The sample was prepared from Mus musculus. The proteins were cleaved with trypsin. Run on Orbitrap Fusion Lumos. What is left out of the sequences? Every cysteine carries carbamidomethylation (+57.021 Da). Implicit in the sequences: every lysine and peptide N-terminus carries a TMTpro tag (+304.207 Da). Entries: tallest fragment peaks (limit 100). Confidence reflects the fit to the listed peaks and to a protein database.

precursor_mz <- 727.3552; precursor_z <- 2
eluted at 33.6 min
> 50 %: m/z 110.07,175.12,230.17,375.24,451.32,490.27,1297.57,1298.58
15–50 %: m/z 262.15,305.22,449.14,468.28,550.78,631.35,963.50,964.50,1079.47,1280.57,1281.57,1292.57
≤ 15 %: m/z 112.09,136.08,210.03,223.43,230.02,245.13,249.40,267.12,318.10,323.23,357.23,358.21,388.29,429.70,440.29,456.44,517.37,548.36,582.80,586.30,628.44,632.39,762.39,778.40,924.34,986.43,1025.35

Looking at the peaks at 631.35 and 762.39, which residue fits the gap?
Subtraction gives 131.04, which matches the residue mass of methionine (M) (131.04).

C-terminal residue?
That is arginine (R).

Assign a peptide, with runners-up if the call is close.
1) YYMSDDISR, 99%

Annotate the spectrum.
375.24	y3
175.12	y1
490.27	y4
1079.47	b6
631.35	b2
305.22	tag ion
468.28	b1
262.15	y2
449.14	int MSDD
440.29	a1
986.43	y8
762.39	b3
136.08	imm(Y)
245.13	y2-NH3
318.10	int SDD
357.23	y3-H2O
358.21	y3-NH3
112.09	imm(R-NH3)